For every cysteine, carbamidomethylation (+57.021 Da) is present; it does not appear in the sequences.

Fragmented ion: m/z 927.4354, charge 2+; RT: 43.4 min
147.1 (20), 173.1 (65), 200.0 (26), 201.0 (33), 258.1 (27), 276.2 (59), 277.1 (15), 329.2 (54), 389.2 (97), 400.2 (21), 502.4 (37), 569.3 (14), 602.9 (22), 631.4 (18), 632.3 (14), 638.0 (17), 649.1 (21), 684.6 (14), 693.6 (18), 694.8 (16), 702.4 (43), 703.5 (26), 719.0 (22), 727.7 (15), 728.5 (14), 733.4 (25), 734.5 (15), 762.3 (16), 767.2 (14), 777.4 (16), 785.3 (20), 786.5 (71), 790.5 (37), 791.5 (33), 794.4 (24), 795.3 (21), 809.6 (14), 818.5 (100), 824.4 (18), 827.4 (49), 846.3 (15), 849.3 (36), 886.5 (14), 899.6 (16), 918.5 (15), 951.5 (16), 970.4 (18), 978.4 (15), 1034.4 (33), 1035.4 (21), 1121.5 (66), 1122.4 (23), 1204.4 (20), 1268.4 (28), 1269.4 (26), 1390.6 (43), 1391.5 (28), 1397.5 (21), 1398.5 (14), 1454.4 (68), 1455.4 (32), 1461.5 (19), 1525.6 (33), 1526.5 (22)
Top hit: TVQAGEM(ox)SGQM(ox)AEIIEK
Confidence in the match: very high, 99%
Other possibilities: none close
Chemical formula: C75H128N20O30S2 | Precursor error: +0.9 ppm | Matched intensity: 56% | Bonds covered: 14 of 16 | Source protein: Bacterial type II secretion system domain protein F (HMPREF0389_00421, D6GS65) | Position in protein: 92-108 | Protein's organism: Filifactor alocis | Measured neutral mass: 1852.856 Da
What each peak is:
147.1,y1
173.1,a2
201.0,b2
258.1,y2-H2O
276.2,y2
329.2,b3
389.2,y3
400.2,b4
502.4,y4
569.3,b6-NH3
631.4,y5
702.4,y6
727.7,y13²⁺
733.4,b7
734.5,b7+i
827.4,y15²⁺
849.3,y7
918.5,precursor-H2O²⁺
1034.4,y9
1035.4,y9+i
1121.5,y10
1122.4,y10+i
1268.4,y11
1269.4,y11+i
1397.5,y12
1398.5,y12+i
1454.4,y13
1455.4,y13+i
1525.6,y14
1526.5,y14+i

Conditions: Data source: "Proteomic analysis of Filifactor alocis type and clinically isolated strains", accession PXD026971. Material from Filifactor alocis was analysed. Sample details: material: cells; medium: fastidious anaerobe agar; time: 3 days; extract: tryptic digest (PreOmics iST). Digestion protease: trypsin. Tandem mass spectra were obtained on Orbitrap Fusion by means of HCD fragmentation. Fragment masses are of low resolution, good to about 0.5 m/z.